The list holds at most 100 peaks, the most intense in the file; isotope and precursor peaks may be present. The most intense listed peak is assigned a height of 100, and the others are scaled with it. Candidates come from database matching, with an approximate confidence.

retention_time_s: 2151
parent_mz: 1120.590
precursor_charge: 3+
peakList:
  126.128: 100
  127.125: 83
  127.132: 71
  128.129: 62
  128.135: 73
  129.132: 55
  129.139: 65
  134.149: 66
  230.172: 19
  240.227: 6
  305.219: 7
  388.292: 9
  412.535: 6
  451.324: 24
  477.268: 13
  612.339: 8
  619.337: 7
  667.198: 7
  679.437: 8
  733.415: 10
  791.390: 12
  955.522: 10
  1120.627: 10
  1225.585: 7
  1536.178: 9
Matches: {"[+304.2071]-GDAAGDK[+304.2071]LELSEDSPNSEQELDK[+304.2071]": 0.90}
Modifications: a TMTpro tag on the N-terminus, a TMTpro tag on K7 and a TMTpro tag on K23; Calculated mass: 3358.7198 Da; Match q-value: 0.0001; Neutral mass: 3358.748 Da; Stretches of unproven order: G1-D2, G5-D6, K7-E9, L10-D13, S14-E20, L21-D22
Peaks accounted for:
  126.128 tag reporter
  127.125 tag reporter
  127.132 tag reporter
  128.129 tag reporter
  128.135 tag reporter
  129.132 tag reporter
  129.139 tag reporter
  134.149 tag reporter
  305.219 intact tag
  451.324 y1
  477.268 b2
  619.337 b4
  679.437 y3
  733.415 b9^2
  791.390 b6
  955.522 b13^2

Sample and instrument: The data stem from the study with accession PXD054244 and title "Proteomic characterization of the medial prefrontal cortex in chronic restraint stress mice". Organism(s): Mus musculus. The sample was digested using trypsin. Mass spectrometer: Orbitrap Fusion Lumos.